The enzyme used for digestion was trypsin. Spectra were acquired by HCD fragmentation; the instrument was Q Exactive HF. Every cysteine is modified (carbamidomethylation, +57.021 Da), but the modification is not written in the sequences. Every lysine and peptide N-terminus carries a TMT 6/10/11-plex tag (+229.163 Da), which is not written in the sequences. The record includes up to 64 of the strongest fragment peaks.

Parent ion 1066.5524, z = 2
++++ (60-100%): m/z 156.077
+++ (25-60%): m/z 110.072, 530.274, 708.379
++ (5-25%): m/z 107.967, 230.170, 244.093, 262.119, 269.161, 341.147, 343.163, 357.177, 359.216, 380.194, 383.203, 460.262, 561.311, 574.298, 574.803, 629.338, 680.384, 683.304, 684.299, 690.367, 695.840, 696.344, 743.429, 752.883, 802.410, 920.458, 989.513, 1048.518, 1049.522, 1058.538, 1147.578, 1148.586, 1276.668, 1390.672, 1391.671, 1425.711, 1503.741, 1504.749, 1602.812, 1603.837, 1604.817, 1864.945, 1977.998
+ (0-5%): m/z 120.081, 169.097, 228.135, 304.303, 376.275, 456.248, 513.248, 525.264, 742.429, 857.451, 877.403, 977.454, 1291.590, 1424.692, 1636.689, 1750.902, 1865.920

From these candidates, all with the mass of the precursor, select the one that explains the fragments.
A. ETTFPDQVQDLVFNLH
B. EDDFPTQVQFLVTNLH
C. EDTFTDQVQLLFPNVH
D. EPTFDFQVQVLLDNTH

A, namely ETTFPDQVQDLVFNLH. The matched b and y ions number 17 for A, 4 for B, 2 for C and 2 for D.

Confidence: 0.99
Ions assigned: {"immonium H": 110.072, "immonium F": 120.081, "y1": 156.077, "int(QV)": 228.135, "intact tag": 230.170, "int(DQ)": 244.093, "int(FN)": 262.119, "y2": 269.161, "int(PDQ)": 341.147, "int(DQV)": 343.163, "int(QDL)": 357.177, "b1": 359.216, "y3": 383.203, "int(VQDL)": 456.248, "b2": 460.262, "y4-NH3": 513.248, "y4": 530.274, "b3": 561.311, "y5": 629.338, "a4": 680.384, "int(PDQVQD)": 683.304, "b4-H2O": 690.367, "b4": 708.379, "y6": 742.429, "y7": 857.451, "b6": 920.458, "b7": 1048.518, "b8": 1147.578, "b8 iso1": 1148.586, "b10": 1390.672, "b11": 1503.741, "b12": 1602.812}